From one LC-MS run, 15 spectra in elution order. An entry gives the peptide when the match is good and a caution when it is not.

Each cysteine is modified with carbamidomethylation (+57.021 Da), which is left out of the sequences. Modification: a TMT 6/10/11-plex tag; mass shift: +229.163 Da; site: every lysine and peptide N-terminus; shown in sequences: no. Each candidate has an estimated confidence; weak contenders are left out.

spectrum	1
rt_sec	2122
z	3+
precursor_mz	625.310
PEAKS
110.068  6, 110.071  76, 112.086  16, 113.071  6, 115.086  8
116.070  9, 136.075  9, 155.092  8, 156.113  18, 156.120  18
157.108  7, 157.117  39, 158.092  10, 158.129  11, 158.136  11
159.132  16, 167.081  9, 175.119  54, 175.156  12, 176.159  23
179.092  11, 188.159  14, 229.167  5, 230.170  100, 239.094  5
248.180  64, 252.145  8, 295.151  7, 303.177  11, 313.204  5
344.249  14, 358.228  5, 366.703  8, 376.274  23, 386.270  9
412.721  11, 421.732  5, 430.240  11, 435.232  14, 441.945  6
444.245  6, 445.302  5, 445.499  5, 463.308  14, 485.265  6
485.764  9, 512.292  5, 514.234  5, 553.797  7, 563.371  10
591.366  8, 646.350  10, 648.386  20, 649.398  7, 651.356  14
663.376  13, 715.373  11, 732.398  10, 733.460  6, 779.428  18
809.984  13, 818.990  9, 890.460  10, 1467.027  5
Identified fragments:
376.27 y1
463.31 y2
591.37 y3
648.39 y4
779.43 y5
386.27 b1
663.38 b3
445.30 y2-H2O
890.46 y6-NH3
646.35 b3-NH3
732.40 b4-H3PO4
366.70 b4-H3PO4++
435.23 b5-H3PO4++
110.07 Imm-H
112.09 Imm-R-NH3
136.08 Imm-Y
230.17 intact tag
Candidate: RYNS(+79.97)HQMGQSK
Probability: 99%
Other candidates: n/a
Precursor neutral mass: 1872.908 Da | Order not shown by the fragments: Y2-N3, S4-Q6

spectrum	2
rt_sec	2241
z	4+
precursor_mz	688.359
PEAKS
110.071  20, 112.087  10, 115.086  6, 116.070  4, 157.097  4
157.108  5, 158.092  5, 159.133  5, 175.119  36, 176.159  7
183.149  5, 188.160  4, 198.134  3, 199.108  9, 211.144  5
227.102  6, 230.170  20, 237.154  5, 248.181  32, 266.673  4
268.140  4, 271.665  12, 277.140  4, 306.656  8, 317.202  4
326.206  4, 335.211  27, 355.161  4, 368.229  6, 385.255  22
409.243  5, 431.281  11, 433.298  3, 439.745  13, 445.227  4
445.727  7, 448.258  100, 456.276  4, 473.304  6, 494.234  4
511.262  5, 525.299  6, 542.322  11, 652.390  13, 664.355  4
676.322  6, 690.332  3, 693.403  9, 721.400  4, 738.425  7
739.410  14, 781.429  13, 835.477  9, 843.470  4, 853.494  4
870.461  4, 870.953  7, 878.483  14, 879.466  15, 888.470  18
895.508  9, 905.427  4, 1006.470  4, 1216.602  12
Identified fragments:
175.12 y1
385.26 y3
335.21 y5++
895.51 y7
448.26 y7++
317.20 b1
473.30 b2
237.15 b2++
157.11 y1-H2O
158.09 y1-NH3
368.23 y3-NH3
652.39 y5-NH3
781.43 y6-NH3
878.48 y7-NH3
439.75 y7-NH3++
456.28 b2-NH3
542.32 b3-H3PO4
271.67 b3-H3PO4++
879.47 b14-H3PO4++
183.15 internal PI-CO
199.11 internal PE-CO
211.14 internal PI
227.10 internal PE
355.16 internal PEQ
511.26 internal PEQR
721.40 internal PEQRPL
110.07 Imm-H
112.09 Imm-R-NH3
230.17 intact tag
Candidate: SRS(+79.97)PITTNHRPSPDPEQRPLR
Probability: 85%
Other candidates: n/a
Precursor neutral mass: 2749.407 Da | Order not shown by the fragments: S3-D14, P15-E16, Q17-R18, P19-L20

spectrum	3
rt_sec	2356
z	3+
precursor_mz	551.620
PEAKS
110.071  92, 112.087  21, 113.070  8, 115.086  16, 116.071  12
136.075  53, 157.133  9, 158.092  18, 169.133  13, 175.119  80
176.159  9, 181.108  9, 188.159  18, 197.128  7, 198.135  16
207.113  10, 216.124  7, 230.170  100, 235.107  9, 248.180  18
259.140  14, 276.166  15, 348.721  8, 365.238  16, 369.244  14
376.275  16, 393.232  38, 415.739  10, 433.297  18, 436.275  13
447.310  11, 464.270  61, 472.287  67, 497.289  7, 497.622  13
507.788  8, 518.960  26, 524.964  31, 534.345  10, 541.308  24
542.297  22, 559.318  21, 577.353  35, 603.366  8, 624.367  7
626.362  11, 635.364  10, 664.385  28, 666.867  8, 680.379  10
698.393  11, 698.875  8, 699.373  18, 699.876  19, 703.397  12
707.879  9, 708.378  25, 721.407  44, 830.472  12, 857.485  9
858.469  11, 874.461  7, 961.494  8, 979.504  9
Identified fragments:
175.12 y1
276.17 y2
472.29 y4
393.23 b1
464.27 b2
577.35 b3
664.39 b4
721.41 b5
858.47 b6
507.79 b7++
158.09 y1-NH3
259.14 y2-NH3
541.31 y5-H3PO4
703.40 b5-H2O
542.30 b8-H3PO4++
365.24 a1
436.28 a2
830.47 a6
518.96 prec-H3PO4+++
169.13 internal PV-CO
197.13 internal PV
110.07 Imm-H
112.09 Imm-R-NH3
136.08 Imm-Y
230.17 intact tag
Candidate: YALSGHRS(+79.97)PVTR
Probability: 99%
Other candidates: n/a
Precursor neutral mass: 1651.838 Da | Order not shown by the fragments: P9-V10

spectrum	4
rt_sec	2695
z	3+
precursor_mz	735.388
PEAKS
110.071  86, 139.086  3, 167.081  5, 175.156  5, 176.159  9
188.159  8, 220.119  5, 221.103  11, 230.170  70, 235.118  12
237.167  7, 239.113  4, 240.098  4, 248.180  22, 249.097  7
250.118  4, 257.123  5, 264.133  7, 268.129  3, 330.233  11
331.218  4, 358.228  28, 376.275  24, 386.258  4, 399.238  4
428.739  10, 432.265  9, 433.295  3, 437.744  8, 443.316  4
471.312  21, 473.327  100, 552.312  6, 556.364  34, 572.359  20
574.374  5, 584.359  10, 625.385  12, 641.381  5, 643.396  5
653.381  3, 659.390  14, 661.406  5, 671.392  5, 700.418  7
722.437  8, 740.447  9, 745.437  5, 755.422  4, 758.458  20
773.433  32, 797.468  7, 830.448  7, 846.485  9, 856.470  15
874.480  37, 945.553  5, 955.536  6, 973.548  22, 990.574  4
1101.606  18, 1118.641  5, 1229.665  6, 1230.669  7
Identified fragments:
376.28 y1
473.33 y2
237.17 y2++
574.37 y3
358.23 b1
471.31 b2
572.36 b3
659.39 b4
773.43 b5
874.48 b6
973.55 b7
1101.61 b8
1229.67 b9
556.36 y3-H2O
643.40 y4-H3PO4
740.45 y5-H3PO4
641.38 b4-H2O
755.42 b5-H2O
856.47 b6-H2O
955.54 b7-H2O
330.23 a1
443.32 a2
745.44 a5
846.49 a6
945.55 a7
235.12 internal HP
257.12 internal QQ
110.07 Imm-H
230.17 intact tag
1230.67 b9 13C
Candidate: QLTSNTVQQHPS(+79.97)TPK
Probability: 70%
Other candidates: QLTSNTVQQHPST(+79.97)PK (prob. 30%)
These differ only in where the modification sits.
Precursor neutral mass: 2203.142 Da

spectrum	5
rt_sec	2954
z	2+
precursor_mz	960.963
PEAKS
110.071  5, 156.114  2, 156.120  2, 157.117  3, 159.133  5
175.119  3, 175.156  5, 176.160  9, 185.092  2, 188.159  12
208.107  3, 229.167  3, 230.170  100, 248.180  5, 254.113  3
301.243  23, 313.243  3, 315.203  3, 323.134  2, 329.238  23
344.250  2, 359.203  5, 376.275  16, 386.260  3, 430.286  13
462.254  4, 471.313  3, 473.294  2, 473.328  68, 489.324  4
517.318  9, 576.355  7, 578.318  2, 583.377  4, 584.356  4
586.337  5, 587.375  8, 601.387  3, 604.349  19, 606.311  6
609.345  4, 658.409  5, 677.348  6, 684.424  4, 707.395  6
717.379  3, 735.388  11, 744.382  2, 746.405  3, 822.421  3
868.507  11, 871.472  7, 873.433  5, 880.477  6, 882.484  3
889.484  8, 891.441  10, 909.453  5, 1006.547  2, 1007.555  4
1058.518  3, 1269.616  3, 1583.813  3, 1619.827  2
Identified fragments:
376.28 y1
473.33 y2
601.39 y3
329.24 b1
430.29 b2
517.32 b3
604.35 b4
735.39 b5
822.42 b6
909.45 b7
583.38 y3-H2O
584.36 y3-NH3
684.42 y4-CH4SO
586.34 b4-H2O
717.38 b5-H2O
891.44 b7-H2O
301.24 a1
489.32 a3
576.36 a4
707.40 a5
185.09 internal SP
230.17 intact tag
Candidate: VTSSMSSPS(+79.97)M(+15.99)QPK
Probability: 75%
Other candidates: VTSSMSS(+79.97)PSM(+15.99)QPK (prob. 25%)
These differ only in where the modification sits.
Precursor neutral mass: 1919.911 Da

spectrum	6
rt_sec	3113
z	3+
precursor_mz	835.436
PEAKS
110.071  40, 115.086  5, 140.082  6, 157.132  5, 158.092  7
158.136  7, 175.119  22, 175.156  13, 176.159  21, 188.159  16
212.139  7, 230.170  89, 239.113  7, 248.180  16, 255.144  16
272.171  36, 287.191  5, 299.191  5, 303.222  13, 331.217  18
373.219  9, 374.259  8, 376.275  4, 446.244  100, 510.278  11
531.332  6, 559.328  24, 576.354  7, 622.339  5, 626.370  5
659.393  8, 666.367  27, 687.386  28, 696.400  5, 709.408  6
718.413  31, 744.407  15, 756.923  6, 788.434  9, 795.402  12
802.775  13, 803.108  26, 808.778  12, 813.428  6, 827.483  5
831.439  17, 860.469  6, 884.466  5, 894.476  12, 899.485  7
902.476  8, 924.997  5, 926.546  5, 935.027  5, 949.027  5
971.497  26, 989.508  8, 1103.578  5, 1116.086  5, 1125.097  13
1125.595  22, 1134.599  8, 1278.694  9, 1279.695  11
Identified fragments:
175.12 y1
272.17 y2
373.22 y3
510.28 y4
666.37 y6
795.40 y7
894.48 y8
626.37 y9++
718.41 y11++
331.22 b1
446.24 b2
559.33 b3
687.39 b4
744.41 b5
831.44 b6
902.48 b7
158.09 y1-NH3
255.14 y2-NH3
709.41 y11-H2O++
860.47 y15-H3PO4++
813.43 b6-H2O
884.47 b7-H2O
971.50 b8-H3PO4
756.92 b11-H3PO4++
899.49 b14-H3PO4++
949.03 b15-H3PO4++
303.22 a1
531.33 a3
659.39 a4
802.78 prec-H3PO4+++
239.11 internal HT
827.48 internal PSKVEG
110.07 Imm-H
230.17 intact tag
803.11 prec-H3PO4+++ 13C
Candidate: TDLQGSAS(+79.97)PSKVEGVHTPR
Probability: 50%
Other candidates: TDLQGSASPS(+79.97)KVEGVHTPR (prob. 45%)
These differ only in where the modification sits.
Precursor neutral mass: 2503.286 Da

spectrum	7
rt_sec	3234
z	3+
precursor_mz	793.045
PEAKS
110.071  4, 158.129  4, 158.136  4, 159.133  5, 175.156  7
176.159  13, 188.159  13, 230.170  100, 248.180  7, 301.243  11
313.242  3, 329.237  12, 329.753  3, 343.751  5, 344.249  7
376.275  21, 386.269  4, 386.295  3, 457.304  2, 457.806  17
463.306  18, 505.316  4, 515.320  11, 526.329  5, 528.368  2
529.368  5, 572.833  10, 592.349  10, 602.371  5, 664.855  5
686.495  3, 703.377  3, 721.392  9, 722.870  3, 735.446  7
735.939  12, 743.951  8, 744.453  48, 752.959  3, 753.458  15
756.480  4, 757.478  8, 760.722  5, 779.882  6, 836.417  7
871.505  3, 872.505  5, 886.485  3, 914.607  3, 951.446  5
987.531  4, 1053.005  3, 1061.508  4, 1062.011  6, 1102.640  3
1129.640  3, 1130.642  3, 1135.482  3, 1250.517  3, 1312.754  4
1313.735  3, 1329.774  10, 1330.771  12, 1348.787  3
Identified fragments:
376.28 y1
463.31 y2
592.35 y3
721.39 y4
836.42 y5
951.45 y6
329.24 b1
686.50 b2
343.75 b2++
914.61 b4
457.81 b4++
515.32 b5++
572.83 b6++
703.38 y4-H2O
1135.48 y8-H3PO4
1250.52 y9-H3PO4
664.86 b8-H3PO4++
779.88 b10-H3PO4++
301.24 a1
230.17 intact tag
Candidate: VKLDDDS(+79.97)DDDEESK
Probability: 99%
Other candidates: n/a
Precursor neutral mass: 2376.113 Da | Order not shown by the fragments: L3-D4, S7-D8

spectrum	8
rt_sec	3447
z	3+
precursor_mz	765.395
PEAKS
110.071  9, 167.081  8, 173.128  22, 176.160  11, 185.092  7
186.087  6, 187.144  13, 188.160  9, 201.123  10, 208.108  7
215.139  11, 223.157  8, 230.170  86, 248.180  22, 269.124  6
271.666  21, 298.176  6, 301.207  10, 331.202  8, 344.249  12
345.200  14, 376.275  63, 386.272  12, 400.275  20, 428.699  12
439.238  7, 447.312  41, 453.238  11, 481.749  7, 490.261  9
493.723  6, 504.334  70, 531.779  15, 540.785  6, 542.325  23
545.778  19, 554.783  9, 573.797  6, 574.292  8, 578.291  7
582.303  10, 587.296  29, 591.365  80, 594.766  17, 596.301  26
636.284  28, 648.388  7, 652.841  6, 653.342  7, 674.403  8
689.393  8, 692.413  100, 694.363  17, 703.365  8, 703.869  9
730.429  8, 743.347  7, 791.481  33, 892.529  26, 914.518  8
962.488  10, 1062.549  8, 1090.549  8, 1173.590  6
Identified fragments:
376.28 y1
447.31 y2
504.33 y3
591.37 y4
692.41 y5
791.48 y6
892.53 y7
386.27 b1
594.77 b8++
674.40 y5-H2O
542.33 b3-H3PO4
271.67 b3-H3PO4++
689.39 b4-H3PO4
345.20 b4-H3PO4++
428.70 b5-H2O++
453.24 b6-H3PO4++
962.49 b7-H3PO4
481.75 b7-H3PO4++
1090.55 b8-H3PO4
545.78 b8-H3PO4++
596.30 b9-H3PO4++
636.28 b9-H2O++
652.84 b10-H3PO4++
703.37 b11-H3PO4++
743.35 b11-H2O++
173.13 internal TV-CO
186.09 internal GQ
187.14 internal TL-CO
201.12 internal TV
215.14 internal TL
230.17 intact tag
653.34 b10-H3PO4++ 13C
703.87 b11-H3PO4++ 13C
Candidate: RSS(+79.97)FSEGQTLTVTSGAK
Probability: 70%
Other candidates: RS(+79.97)SFSEGQTLTVTSGAK (prob. 30%)
These differ only in where the modification sits.
Precursor neutral mass: 2293.163 Da

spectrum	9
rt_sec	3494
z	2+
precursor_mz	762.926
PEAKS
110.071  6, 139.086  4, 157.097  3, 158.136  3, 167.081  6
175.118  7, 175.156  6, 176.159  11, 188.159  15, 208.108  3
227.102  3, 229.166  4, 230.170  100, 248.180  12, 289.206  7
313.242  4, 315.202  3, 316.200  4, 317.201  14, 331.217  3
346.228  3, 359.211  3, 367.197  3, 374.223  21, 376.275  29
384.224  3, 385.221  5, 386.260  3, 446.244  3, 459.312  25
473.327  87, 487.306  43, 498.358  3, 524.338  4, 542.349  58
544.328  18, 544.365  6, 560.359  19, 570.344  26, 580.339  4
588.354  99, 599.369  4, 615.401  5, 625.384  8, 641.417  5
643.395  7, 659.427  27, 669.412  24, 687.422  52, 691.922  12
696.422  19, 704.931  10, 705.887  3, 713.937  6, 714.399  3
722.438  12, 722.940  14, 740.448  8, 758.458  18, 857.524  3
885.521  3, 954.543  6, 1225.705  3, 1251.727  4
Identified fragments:
376.28 y1
473.33 y2
317.20 b1
374.22 b2
487.31 b3
588.35 b4
687.42 b5
885.52 b7
542.35 y3-H3PO4
643.40 y4-H3PO4
740.45 y5-H3PO4
570.34 b4-H2O
669.41 b5-H2O
954.54 b8-H3PO4
289.21 a1
346.23 a2
459.31 a3
560.36 a4
659.43 a5
857.52 a7
713.94 prec-H3PO4++
230.17 intact tag
Candidate: SGLTVPTS(+79.97)PK
Probability: 80%
Other candidates: SGLTVPT(+79.97)SPK (prob. 20%)
These differ only in where the modification sits.
Precursor neutral mass: 1523.837 Da

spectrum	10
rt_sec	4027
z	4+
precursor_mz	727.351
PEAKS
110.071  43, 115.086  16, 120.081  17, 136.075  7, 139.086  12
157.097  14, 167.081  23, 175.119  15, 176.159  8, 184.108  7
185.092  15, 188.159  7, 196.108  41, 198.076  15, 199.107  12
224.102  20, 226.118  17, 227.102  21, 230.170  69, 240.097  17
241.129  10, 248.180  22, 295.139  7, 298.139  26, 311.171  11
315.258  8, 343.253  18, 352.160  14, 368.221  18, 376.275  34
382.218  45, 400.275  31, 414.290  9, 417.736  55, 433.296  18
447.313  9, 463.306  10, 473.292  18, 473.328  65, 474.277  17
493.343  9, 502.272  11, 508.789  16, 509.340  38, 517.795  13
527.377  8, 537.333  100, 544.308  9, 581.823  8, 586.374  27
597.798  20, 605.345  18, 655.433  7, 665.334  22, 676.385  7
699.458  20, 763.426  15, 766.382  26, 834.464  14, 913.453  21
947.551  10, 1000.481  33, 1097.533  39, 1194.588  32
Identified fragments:
175.12 y1
502.27 y4
665.33 y5
766.38 y6
913.45 y7
1000.48 y8
1097.53 y9
1194.59 y10
597.80 y10++
343.25 b1
400.28 b2
537.33 b3
763.43 b5
382.22 b5++
834.46 b6
417.74 b6++
947.55 b7
474.28 b7++
517.80 b8++
581.82 b10++
508.79 b8-H2O++
544.31 b9-H2O++
315.26 a1
509.34 a3
157.10 internal PS-CO
167.08 internal PS-H2O
185.09 internal PS
199.11 internal PE-CO
226.12 internal PQ
227.10 internal PE
298.14 internal PEA
110.07 Imm-H
120.08 Imm-F
136.08 Imm-Y
230.17 intact tag
Candidate: LGHPEALSAGTGS(+79.97)PQPPSFTYAQQR
Probability: 70%
Other candidates: LGHPEALSAGT(+79.97)GSPQPPSFTYAQQR (prob. 10%); LGHPEALS(+79.97)AGTGSPQPPSFTYAQQR (prob. 10%)
These differ only in where the modification sits.
Precursor neutral mass: 2905.375 Da

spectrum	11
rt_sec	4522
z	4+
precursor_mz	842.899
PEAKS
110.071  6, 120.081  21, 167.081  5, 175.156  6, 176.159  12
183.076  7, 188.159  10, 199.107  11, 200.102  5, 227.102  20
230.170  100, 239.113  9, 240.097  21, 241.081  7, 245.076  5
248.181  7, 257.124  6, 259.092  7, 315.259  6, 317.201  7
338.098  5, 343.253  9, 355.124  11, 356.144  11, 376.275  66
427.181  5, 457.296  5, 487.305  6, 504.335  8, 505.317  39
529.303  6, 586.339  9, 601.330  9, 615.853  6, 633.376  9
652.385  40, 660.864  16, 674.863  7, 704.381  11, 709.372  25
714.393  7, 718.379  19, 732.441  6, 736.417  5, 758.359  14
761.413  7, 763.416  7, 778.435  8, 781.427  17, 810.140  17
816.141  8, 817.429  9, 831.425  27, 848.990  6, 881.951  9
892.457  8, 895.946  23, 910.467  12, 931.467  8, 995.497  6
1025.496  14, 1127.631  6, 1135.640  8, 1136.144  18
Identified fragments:
376.28 y1
505.32 y2
652.39 y3
781.43 y4
910.47 y5
1025.50 y6
317.20 b1
778.44 b5
487.31 y2-H2O
763.42 y4-H2O
892.46 y5-H2O
761.41 b5-NH3
529.30 b8-H3PO4++
601.33 b10-H3PO4++
674.86 b11-H3PO4++
718.38 b12-H3PO4++
758.36 b12-H2O++
831.43 b14-H3PO4++
895.95 b15-H3PO4++
931.47 b16-H3PO4++
995.50 b17-H3PO4++
199.11 internal PE-CO
200.10 internal AQ
227.10 internal PE
241.08 internal EE-H2O
245.08 internal DE
257.12 internal QQ
259.09 internal EE
356.14 internal PEE
427.18 internal PEEA
120.08 Imm-F
230.17 intact tag
Candidate: SFGTRPLS(+79.97)SGFSPEEAQQQDEEFEK
Probability: 85%
Other candidates: SFGTRPLSS(+79.97)GFSPEEAQQQDEEFEK (prob. 10%)
These differ only in where the modification sits.
Precursor neutral mass: 3367.567 Da | Order not shown by the fragments: F2-R5, P6-Q19

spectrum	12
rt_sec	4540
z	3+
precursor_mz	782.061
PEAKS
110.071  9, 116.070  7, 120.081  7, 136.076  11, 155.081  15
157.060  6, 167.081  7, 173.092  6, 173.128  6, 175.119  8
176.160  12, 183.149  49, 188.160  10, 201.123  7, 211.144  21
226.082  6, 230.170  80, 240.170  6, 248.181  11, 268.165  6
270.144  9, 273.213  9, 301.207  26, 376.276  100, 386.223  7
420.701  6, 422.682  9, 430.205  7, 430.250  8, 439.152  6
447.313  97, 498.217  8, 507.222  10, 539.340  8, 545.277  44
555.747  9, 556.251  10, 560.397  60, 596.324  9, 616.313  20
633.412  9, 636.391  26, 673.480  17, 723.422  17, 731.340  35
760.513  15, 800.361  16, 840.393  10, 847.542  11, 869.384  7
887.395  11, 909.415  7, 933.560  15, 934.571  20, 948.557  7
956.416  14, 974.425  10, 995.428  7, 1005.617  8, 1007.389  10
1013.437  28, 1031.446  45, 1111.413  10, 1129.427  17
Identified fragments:
376.28 y1
447.31 y2
560.40 y3
673.48 y4
760.51 y5
847.54 y6
934.57 y7
1005.62 y8
301.21 b1
430.25 b2
545.28 b3
616.31 b4
731.34 b5
1129.43 b9
800.36 b6-H3PO4
887.40 b7-H3PO4
974.43 b8-H3PO4
1031.45 b9-H3PO4
1111.41 b9-H2O
273.21 a1
155.08 internal GP
173.13 internal SL-CO
183.15 internal PL-CO
201.12 internal SL
211.14 internal PL
268.17 internal GPL
230.17 intact tag
Candidate: AEDADS(+79.97)SSGPLASSSLLAK
Probability: 75%
Other candidates: AEDADSS(+79.97)SGPLASSSLLAK (prob. 20%); AEDADSSS(+79.97)GPLASSSLLAK (prob. 5%)
These differ only in where the modification sits.
Precursor neutral mass: 2343.161 Da

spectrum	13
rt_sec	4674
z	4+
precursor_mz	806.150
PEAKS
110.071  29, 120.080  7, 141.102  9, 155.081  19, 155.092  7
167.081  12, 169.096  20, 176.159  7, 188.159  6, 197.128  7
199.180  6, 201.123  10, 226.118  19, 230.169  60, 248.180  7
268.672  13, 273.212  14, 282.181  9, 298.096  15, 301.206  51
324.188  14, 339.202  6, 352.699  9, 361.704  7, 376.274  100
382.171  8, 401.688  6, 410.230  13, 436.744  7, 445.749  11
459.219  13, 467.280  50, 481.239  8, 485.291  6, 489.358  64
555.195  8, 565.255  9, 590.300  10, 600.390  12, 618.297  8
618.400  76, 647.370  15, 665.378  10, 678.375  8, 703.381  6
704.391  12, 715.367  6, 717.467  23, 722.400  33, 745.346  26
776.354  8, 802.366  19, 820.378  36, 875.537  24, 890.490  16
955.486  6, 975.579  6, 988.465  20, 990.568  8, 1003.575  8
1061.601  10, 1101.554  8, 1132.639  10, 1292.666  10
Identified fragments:
376.27 y1
489.36 y2
618.40 y3
717.47 y4
875.54 y6
990.57 y7
1061.60 y8
1132.64 y9
1292.67 y10
715.37 y11++
301.21 b1
565.26 b3
820.38 b6
988.47 b8
1101.55 b9
600.39 y3-H2O
955.49 y17-H3PO4++
467.28 b3-H3PO4
665.38 b5-H3PO4
745.35 b5-H2O
722.40 b6-H3PO4
802.37 b6-H2O
890.49 b8-H3PO4
1003.58 b9-H3PO4
273.21 a1
141.10 internal PA-CO
155.08 internal GP
169.10 internal PA
197.13 internal PV
201.12 internal IS
226.12 internal GPA
282.18 internal PAL
298.10 internal HC
339.20 internal GPAL
110.07 Imm-H
230.17 intact tag
Candidate: APS(+79.97)PTGPALISGAS(+79.97)PVHCAADGTVELK
Probability: 75%
Other candidates: APS(+79.97)PTGPALIS(+79.97)GASPVHCAADGTVELK (prob. 20%)
These differ only in where the modification sits.
Precursor neutral mass: 3220.571 Da

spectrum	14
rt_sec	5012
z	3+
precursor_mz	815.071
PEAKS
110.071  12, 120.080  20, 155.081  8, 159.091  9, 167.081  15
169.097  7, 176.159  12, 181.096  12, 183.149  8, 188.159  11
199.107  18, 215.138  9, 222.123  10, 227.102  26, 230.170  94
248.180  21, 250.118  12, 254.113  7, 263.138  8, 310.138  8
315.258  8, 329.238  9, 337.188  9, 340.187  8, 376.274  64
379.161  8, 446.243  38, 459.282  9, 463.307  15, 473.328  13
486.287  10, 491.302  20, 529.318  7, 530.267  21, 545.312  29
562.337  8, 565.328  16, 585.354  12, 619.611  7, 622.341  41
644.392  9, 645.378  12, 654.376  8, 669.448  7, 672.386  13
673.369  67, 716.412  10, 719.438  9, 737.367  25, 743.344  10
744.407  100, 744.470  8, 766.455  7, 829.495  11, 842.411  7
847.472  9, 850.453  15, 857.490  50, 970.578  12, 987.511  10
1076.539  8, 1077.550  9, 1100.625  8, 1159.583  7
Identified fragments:
376.27 y1
491.30 y2
622.34 y3
737.37 y4
850.45 y5
1076.54 y7
446.24 b2
545.31 b3
673.37 b4
744.41 b5
857.49 b6
970.58 b7
530.27 y7-NH3++
1159.58 y8-H3PO4
645.38 a4
716.41 a5
829.50 a6
199.11 internal PE-CO
227.10 internal PE
340.19 internal PEL
230.17 intact tag
1077.55 y7 13C
Candidate: SEVQAIIEST(+79.97)PELDMDK
Probability: 85%
Other candidates: SEVQAIIES(+79.97)TPELDMDK (prob. 15%)
These differ only in where the modification sits.
Precursor neutral mass: 2442.191 Da | Order not shown by the fragments: S1-E2, E8-T10, P11-E12

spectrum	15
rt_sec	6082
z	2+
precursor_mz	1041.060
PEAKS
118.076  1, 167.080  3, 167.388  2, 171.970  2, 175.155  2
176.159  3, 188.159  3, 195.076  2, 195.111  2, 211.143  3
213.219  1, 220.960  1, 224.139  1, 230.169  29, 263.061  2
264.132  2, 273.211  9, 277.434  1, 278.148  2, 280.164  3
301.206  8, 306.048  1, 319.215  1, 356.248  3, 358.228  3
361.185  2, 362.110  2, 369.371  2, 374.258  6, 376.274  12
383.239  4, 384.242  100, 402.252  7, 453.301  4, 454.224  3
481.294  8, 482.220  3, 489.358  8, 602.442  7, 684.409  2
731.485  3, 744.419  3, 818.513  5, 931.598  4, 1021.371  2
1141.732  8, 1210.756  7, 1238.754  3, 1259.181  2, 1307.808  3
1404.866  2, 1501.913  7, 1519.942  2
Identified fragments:
376.27 y1
489.36 y2
602.44 y3
731.49 y4
818.51 y5
931.60 y6
1141.73 y8
301.21 b1
482.22 b2
1210.76 y9-H3PO4
1307.81 y10-H3PO4
1404.87 y11-H3PO4
1501.91 y12-H3PO4
384.24 b2-H3PO4
481.29 b3-H3PO4
273.21 a1
454.22 a2
195.11 internal PP
211.14 internal PL
362.11 internal PPS(+79.97)
230.17 intact tag
Candidate: AT(+79.97)PPPS(+79.97)PLLSELLK
Probability: 99%
Other candidates: n/a
Precursor neutral mass: 2080.105 Da | Order not shown by the fragments: P3-S6, P7-L8

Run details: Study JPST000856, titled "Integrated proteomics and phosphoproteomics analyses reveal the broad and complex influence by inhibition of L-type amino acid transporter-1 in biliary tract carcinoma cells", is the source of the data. Taxonomy: Homo sapiens. Experimental condition: strain: KKU-100; material: biliary tract cancer cells; extract: IMAC phosphopeptide enrichment. The sample was digested using trypsin. Spectra were acquired on Q Exactive.